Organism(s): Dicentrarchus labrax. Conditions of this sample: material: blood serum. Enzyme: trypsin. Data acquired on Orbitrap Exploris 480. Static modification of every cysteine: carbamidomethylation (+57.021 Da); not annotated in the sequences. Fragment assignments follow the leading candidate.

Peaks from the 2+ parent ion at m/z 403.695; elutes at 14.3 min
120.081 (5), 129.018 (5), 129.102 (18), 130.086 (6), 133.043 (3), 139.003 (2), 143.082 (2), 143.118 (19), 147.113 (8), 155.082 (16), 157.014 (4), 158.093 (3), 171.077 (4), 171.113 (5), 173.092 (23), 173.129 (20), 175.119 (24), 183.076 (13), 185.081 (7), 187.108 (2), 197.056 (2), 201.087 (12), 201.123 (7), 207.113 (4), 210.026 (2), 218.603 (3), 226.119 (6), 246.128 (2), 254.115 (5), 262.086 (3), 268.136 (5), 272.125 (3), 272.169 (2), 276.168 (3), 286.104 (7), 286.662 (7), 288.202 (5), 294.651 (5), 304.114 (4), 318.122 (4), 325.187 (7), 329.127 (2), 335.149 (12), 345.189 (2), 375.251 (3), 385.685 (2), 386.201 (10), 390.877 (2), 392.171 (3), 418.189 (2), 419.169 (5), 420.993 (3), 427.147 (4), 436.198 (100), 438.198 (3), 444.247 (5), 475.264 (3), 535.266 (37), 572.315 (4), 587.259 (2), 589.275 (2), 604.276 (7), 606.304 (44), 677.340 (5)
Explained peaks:
175.119  y1 +R
335.149  y2 +C
436.198  y3 +T
535.266  y4 +V
268.136  y4²⁺
606.304  y5 +A
677.340  y6 +A
201.087  b2 +EA
272.125  b3 +A
158.093  y1-NH3
318.122  y2-NH3
418.189  y3-H2O
419.169  y3-NH3
589.275  y5-NH3
294.651  y5-H2O²⁺
183.076  b2-H2O
254.115  b3-H2O
173.092  a2
143.082  int AA
143.118  int AV-CO
171.113  int AV
173.129  int VT-CO
201.123  int VT
262.086  int TC
133.043  imm C(cam)
Candidates: {"EAAVTCR": "high"}
Chemical formula: C31H55N11O12S
Share of listed intensity explained: 66%
Backbone bonds with an ion: 6 of 6
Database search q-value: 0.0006
From protein: SRCR domain-containing protein (A0A8P4KE18)
Residues whose order the peaks leave open: none